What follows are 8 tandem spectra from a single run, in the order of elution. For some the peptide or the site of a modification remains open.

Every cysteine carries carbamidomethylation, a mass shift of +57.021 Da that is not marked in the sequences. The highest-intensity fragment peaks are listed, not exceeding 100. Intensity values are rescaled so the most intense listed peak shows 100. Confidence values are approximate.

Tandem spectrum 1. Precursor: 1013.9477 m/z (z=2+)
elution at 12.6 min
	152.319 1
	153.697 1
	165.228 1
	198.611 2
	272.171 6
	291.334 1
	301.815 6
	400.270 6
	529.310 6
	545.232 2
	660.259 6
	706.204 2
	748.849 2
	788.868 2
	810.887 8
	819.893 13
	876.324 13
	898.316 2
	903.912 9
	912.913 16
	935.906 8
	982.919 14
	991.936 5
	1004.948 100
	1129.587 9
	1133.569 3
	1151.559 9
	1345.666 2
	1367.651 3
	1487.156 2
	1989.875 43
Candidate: SDADRDTDEITQEEKPR with a sodium ion in place of a proton (+21.982 Da) (unlocalised)
Reliability: 0.90
Assignments: 272.171 y2; 400.270 y3; 529.310 y4; 545.232 b5; 660.259 b6; 810.887 y13-H2O^2; 819.893 y13^2; 876.324 b8; 903.912 y15-H2O^2; 912.913 y15^2; 1004.948 p-H2O^2; 1133.569 y9-H2O; 1151.559 y9; 1367.651 y11

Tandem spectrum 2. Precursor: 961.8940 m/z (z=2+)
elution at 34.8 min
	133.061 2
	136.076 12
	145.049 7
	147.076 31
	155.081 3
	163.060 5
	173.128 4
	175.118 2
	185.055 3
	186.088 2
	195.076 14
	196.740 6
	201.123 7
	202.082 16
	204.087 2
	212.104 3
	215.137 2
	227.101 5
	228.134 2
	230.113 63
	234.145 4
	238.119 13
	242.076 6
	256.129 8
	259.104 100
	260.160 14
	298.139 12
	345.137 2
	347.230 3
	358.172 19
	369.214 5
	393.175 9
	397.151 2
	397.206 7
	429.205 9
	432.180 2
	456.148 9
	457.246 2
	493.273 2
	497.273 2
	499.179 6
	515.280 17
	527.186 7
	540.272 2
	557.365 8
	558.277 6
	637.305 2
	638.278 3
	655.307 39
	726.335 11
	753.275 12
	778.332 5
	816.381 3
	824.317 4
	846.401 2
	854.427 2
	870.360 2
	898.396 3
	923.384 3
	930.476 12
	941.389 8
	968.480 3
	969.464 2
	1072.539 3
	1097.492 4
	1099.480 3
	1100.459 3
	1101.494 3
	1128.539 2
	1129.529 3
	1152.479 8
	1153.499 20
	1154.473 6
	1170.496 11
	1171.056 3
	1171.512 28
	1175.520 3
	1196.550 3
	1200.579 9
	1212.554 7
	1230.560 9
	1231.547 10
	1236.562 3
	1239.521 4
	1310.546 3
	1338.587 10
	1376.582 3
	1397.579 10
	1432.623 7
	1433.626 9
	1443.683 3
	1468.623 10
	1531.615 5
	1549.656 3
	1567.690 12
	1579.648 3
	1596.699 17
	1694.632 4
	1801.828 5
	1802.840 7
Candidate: TQYGYDENKAPEAVGS[Phospho]N
Reliability: 0.98
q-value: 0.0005
Assignments: 133.061 y1; 136.076 imm(Y); 202.082 y2-H3PO4; 212.104 b2-H2O; 227.101 int(PE); 228.134 int(AVG); 230.113 b2; 259.104 y3-H3PO4; 298.139 int(APE); 358.172 y4-H3PO4; 393.175 b3; 397.206 int(PEAV); 429.205 y5-H3PO4; 432.180 b4-H2O; 456.148 y4; 499.179 int(YGYD); 527.186 y5; 655.307 y7-H3PO4; 726.335 y8-H3PO4; 753.275 y7; 824.317 y8; 854.427 y9-H3PO4; 968.480 y10-H3PO4; 1099.480 b9; 1152.479 b10-H2O; 1170.496 b10; 1212.554 y12-H3PO4; 1310.546 y12; 1432.623 y14-H3PO4; 1433.626 y14-H3PO4+i; 1549.656 b14-NH3

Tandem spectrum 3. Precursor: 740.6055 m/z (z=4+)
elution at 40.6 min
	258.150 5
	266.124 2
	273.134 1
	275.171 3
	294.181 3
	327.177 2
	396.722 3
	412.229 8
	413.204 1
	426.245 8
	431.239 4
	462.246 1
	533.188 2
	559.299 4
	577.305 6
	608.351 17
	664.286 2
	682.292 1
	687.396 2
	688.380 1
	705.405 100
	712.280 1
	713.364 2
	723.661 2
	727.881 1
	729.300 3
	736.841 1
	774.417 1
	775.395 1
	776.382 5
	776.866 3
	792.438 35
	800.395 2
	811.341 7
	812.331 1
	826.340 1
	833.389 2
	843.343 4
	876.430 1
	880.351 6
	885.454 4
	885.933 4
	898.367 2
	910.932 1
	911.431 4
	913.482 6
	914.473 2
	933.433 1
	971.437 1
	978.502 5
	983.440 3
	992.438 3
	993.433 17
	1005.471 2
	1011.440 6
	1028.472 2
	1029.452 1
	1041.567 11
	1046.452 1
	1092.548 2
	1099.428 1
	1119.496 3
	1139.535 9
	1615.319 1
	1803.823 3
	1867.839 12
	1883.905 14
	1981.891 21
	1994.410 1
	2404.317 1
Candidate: RTS[Phospho]VSAESLKPVTDNSDNWSPPVHQK
Reliability: 0.70
Alternative assignments: RT[Phospho]SVSAESLKPVTDNSDNWSPPVHQK [0.25]
Too few site-determining ions to place the modification firmly.
Assignments (best match): 258.150 y2-NH3; 266.124 int(HQ); 275.171 y2; 294.181 int(PPV); 327.177 b3-H3PO4; 396.722 y7^2; 412.229 y3; 413.204 int(PVTD); 426.245 b4-H3PO4; 431.239 int(PPVH); 462.246 int(PVHQ); 559.299 int(PPVHQ); 608.351 y5; 664.286 b6-H2O; 682.292 b6; 688.380 y6-NH3; 705.405 y6; 713.364 b7-H3PO4; 774.417 y7-H2O; 776.382 b14^2; 792.438 y7; 800.395 b8-H3PO4; 811.341 b7; 833.389 b15^2; 880.351 b8-H2O; 898.367 b8; 910.932 y16^2; 913.482 b9-H3PO4; 978.502 y8; 993.433 b9-H2O; 1011.440 b9; 1041.567 b10-H3PO4; 1092.548 y9; 1119.496 b20-NH3^2; 1139.535 b10; 1803.823 y16-NH3; 1867.839 b17; 1883.905 b18-H3PO4; 1981.891 b18

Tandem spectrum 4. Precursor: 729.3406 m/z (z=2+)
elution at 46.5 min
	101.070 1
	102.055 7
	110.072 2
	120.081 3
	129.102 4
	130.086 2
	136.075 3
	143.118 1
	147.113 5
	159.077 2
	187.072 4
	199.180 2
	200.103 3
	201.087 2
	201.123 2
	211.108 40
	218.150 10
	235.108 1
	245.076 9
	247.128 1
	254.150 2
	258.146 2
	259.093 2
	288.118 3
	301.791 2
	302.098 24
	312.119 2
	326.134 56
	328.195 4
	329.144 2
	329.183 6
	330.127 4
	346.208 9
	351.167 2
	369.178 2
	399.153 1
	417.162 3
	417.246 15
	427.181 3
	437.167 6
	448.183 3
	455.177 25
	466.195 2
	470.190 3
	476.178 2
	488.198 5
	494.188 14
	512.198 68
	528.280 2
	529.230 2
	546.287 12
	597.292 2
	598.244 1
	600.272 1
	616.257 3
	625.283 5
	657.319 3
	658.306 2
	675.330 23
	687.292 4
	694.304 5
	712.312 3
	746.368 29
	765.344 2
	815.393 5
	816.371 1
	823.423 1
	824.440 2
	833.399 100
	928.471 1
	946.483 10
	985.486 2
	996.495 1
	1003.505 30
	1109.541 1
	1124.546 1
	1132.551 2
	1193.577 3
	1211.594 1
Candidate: IN[Ammonia-loss]DEGLSAEEAQAK
Reliability: 0.75
Assignments: 101.070 imm(Q); 102.055 imm(E); 129.102 y1-H2O; 130.086 y1-NH3; 147.113 y1; 159.077 int(SA); 187.072 int(EG); 200.103 int(AQ); 201.087 int(AE); 201.123 y2-NH3; 211.108 b2; 218.150 y2; 245.076 int(DE); 258.146 int(GLS); 259.093 int(EE); 288.118 int(SAE); 302.098 int(DEG); 312.119 int(AEE-H2O); 326.134 b3; 328.195 y3-H2O; 329.144 int(EAQ); 329.183 y3-NH3; 330.127 int(AEE); 346.208 y3; 417.162 int(SAEE); 417.246 y4; 427.181 a4; 437.167 b4-H2O; 455.177 b4; 494.188 b5-H2O; 512.198 b5; 528.280 y5-H2O; 546.287 y5; 597.292 a6; 625.283 b6; 657.319 y6-H2O; 658.306 y6-NH3; 675.330 y6; 694.304 b7-H2O; 712.312 b7; 746.368 y7; 765.344 b8-H2O; 815.393 y8-H2O; 816.371 y8-NH3; 833.399 y8; 928.471 y9-H2O; 946.483 y9; 985.486 y10-H2O; 1003.505 y10; 1132.551 y11

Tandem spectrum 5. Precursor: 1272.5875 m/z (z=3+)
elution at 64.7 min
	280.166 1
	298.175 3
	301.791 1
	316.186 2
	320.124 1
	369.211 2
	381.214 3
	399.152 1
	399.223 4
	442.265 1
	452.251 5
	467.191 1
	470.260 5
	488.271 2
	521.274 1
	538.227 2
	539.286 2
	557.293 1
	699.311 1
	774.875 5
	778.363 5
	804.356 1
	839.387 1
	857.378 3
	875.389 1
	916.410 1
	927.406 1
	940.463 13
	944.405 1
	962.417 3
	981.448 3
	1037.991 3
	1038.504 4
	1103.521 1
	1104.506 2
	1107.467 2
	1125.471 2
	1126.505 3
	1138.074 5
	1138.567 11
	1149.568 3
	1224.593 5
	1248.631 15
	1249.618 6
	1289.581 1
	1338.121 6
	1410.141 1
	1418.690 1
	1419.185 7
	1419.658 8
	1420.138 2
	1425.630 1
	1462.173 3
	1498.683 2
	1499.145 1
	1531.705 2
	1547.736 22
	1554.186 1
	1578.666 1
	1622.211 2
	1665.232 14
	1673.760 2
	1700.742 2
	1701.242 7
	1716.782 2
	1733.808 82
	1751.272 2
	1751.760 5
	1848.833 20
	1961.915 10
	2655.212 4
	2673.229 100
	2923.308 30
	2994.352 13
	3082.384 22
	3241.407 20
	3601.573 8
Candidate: TLTTASCSASYPEGDSLLLN[Deamidated]GEPSDVSGARPQACFR
Reliability: 0.30
Assignments: 298.175 b3-H2O; 316.186 b3; 399.152 int(PEGD); 399.223 b4-H2O; 470.260 b5-H2O; 488.271 b5; 557.293 b6-H2O; 778.363 y6; 804.356 b8-H2O; 875.389 b9-H2O; 916.410 y17-NH3^2; 962.417 b10-H2O; 981.448 y18^2; 1037.991 y19^2; 1125.471 b11-H2O; 1138.074 y21^2; 1138.567 y21^2+i; 1149.568 y10; 1248.631 y11; 1410.141 y26-NH3^2; 1418.690 y26^2; 1462.173 y27^2; 1547.736 y14; 1716.782 y16-NH3; 1733.808 y16; 1848.833 y17; 1961.915 y18; 2655.212 y25-H2O; 2673.229 y25; 2923.308 y27; 2994.352 y28; 3241.407 y30; 3601.573 y34

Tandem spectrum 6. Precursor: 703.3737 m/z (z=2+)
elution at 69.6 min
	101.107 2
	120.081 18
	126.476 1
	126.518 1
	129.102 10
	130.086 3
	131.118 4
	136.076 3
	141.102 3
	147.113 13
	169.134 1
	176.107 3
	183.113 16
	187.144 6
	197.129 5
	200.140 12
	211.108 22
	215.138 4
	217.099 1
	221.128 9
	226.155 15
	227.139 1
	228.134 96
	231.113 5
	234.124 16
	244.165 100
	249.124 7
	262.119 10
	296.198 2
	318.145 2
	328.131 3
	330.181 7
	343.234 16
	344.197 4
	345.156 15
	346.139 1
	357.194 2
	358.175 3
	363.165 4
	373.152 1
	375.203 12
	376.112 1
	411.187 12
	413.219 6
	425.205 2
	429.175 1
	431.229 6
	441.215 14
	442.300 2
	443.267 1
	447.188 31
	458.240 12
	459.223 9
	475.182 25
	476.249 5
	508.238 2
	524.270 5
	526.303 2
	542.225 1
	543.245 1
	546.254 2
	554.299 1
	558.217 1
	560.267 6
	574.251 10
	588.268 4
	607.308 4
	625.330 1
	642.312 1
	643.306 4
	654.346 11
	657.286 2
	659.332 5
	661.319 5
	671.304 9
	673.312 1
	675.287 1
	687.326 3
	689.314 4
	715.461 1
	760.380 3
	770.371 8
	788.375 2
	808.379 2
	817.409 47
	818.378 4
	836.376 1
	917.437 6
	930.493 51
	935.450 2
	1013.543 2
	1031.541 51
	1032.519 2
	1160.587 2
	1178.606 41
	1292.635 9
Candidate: INFTLYD[Dehydrated]DVVPK
Reliability: 0.45
Alternative assignments: INFTLYDD[Dehydrated]VVPK [0.45]
Too few site-determining ions to place the modification firmly.
Assignments (best match): 101.107 imm(K); 120.081 imm(F); 129.102 y1-H2O; 130.086 y1-NH3; 136.076 imm(Y); 147.113 y1; 169.134 int(VP-CO); 187.144 int(TL-CO); 197.129 int(VP); 200.140 a2; 211.108 b2-NH3; 215.138 int(TL); 221.128 int(FT-CO); 226.155 y2-H2O; 227.139 y2-NH3; 228.134 b2; 231.113 int(FT-H2O); 234.124 int(NF-CO); 244.165 y2; 249.124 int(FT); 262.119 int(NF); 296.198 int(VVP); 343.234 y3; 345.156 int(NFT-H2O); 357.194 b3-H2O; 358.175 b3-NH3; 363.165 int(NFT); 375.203 b3; 376.112 int(YD[Dehydrated]D); 411.187 int(D[Dehydrated]DVV); 442.300 y4; 458.240 b4-H2O; 459.223 b4-NH3; 475.182 int(YD[Dehydrated]DV); 476.249 b4; 654.346 y6; 817.409 y7; 930.493 y8; 1031.541 y9; 1178.606 y10

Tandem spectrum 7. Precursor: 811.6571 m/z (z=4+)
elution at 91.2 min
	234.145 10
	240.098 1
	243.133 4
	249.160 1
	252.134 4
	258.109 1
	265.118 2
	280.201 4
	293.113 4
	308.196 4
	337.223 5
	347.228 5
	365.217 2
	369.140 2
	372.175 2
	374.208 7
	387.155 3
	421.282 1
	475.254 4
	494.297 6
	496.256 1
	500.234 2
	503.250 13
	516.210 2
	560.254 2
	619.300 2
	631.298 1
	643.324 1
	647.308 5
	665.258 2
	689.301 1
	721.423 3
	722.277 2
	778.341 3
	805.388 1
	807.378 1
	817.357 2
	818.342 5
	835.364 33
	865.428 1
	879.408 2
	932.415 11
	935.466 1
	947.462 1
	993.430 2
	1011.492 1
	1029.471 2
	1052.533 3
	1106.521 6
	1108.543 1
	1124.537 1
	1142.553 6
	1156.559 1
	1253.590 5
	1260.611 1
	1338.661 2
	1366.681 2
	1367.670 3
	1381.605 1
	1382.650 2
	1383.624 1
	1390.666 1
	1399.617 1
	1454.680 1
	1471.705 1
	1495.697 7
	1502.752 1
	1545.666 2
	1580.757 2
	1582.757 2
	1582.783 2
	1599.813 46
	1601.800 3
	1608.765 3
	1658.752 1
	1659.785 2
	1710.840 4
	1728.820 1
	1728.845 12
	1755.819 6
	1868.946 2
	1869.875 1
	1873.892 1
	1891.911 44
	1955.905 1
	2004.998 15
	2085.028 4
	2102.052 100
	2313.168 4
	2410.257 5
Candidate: IEEQFMGPPIPLYEPLEDGRND[Dehydrated]NIFISK
Reliability: 0.55
Alternative assignments: IEEQFMGPPIPLYEPLED[Dehydrated]GRNDNIFISK [0.30]
Too few site-determining ions to place the modification firmly.
Assignments (best match): 234.145 y2; 240.098 int(EQ-H2O); 243.133 b2; 252.134 int(GPP); 258.109 int(EQ); 265.118 int(YE-CO); 293.113 int(YE); 308.196 int(PPI); 347.228 y3; 365.217 int(GPPI); 372.175 b3; 374.208 int(PLY); 421.282 int(PIPL); 494.297 y4; 500.234 b4; 503.250 int(PLYE); 647.308 b5; 721.423 y6; 778.341 b6; 817.357 b7-H2O; 818.342 b7-NH3; 835.364 b7; 932.415 b8; 1029.471 b9; 1124.537 b10-H2O; 1142.553 b10; 1156.559 b20^2; 1253.590 b22-NH3^2; 1502.752 y13; 1582.783 y14-NH3; 1599.813 y14; 1710.840 y15-H2O; 1728.845 y15; 1873.892 y16-H2O; 1891.911 y16; 2004.998 y17; 2085.028 y18-NH3; 2102.052 y18

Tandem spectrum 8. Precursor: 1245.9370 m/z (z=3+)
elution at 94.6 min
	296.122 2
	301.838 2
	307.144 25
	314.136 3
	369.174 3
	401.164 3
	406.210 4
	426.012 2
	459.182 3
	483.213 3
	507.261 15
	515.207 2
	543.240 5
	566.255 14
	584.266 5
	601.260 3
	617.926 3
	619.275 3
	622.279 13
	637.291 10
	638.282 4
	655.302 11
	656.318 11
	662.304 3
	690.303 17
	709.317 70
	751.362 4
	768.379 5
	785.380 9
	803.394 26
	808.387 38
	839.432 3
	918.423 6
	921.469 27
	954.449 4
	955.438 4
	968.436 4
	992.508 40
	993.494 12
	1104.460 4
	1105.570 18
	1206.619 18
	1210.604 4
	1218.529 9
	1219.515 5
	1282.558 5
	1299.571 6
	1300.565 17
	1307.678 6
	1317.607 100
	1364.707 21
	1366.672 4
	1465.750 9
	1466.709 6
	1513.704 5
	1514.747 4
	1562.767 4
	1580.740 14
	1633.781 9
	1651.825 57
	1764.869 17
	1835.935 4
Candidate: FPSESAAIN[Deamidated]GENVPVDGNTAIADTGTTLALVSDTVCK
Reliability: 0.95
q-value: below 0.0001
Assignments: 296.122 int(PSE-H2O); 307.144 y2; 314.136 int(PSE); 369.174 int(PVDG); 401.164 int(PSES); 406.210 y3; 507.261 y4; 543.240 int(PSESAA); 584.266 int(PVDGNT); 601.260 b6-H2O; 619.275 b6; 622.279 y5; 690.303 b7; 709.317 y6; 785.380 b8-H2O; 803.394 b8; 808.387 y7; 918.423 b9; 921.469 y8; 992.508 y9; 1105.570 y10; 1206.619 y11; 1218.529 b12; 1299.571 b13-H2O; 1300.565 b13-NH3; 1307.678 y12; 1317.607 b13; 1364.707 y13; 1465.750 y14; 1513.704 b15; 1514.747 y30-H2O^2; 1562.767 y15-H2O; 1633.781 y16-H2O; 1651.825 y16; 1835.935 y18

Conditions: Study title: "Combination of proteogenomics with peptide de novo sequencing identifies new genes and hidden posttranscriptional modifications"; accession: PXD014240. The sample material stems from Sordaria macrospora. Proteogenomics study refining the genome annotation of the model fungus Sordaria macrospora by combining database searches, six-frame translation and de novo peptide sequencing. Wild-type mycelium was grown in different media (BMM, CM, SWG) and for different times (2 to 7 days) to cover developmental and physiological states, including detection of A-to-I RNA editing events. Sample conditions: strain: R19027 (wild type); genotype: wild type; genome: PRJNA391581; material: mycelium; time: 7 days; medium: BMM liquid medium; method: trypsin digestion, pH 8. Proteins were proteolysed with trypsin.